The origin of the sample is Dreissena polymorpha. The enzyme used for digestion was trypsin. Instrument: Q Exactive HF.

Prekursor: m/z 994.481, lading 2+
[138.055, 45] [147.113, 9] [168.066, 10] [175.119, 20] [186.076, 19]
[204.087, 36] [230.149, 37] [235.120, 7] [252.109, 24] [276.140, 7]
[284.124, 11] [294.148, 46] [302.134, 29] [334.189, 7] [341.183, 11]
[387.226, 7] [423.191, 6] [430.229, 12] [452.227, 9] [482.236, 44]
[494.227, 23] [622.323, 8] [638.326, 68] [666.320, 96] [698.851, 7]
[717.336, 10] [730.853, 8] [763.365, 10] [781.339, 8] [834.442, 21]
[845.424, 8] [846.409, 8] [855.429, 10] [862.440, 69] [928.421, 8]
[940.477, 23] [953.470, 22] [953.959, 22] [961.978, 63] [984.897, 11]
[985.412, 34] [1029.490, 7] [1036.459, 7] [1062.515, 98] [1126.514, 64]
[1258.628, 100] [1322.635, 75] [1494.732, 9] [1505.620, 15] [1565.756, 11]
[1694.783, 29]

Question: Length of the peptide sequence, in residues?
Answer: Its length is 18 residues.

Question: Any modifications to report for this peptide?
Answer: Yes, the peptide carries oxidation on M17.

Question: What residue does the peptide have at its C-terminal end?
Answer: Lysine (K).

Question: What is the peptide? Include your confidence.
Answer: VDSINHPVPTFGTEAEM(+15.99)K
How sure: 0.99

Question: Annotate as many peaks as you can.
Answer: 147.11 -> y1 | 294.15 -> y2 | 423.19 -> y3 | 494.23 -> y4 | 781.34 -> y7 | 1126.51 -> y10 | 1322.64 -> y12 | 302.13 -> b3 | 666.32 -> b6 | 763.37 -> b7 | 862.44 -> b8 | 1494.73 -> b14 | 1565.76 -> b15 | 1694.78 -> b16 | 230.15 -> y2-CH4SO | 276.14 -> y2-H2O | 430.23 -> y4-CH4SO | 717.34 -> y7-CH4SO | 1062.52 -> y10-CH4SO | 1258.63 -> y12-CH4SO | 284.12 -> b3-H2O | 845.42 -> b8-NH3 | 638.33 -> a6 | 834.44 -> a8 | 334.19 -> internal HPV | 452.23 -> internal SINH

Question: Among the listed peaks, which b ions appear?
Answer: b3, b6, b7, b8, b14, b15 and b16.

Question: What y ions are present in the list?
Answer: y1, y2, y3, y4, y7, y10 and y12.

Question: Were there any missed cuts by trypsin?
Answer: The peptide contains none.

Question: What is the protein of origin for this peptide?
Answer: Arginine kinase (DPMN_045310, A0A9D4I1A3), residues 497 to 514.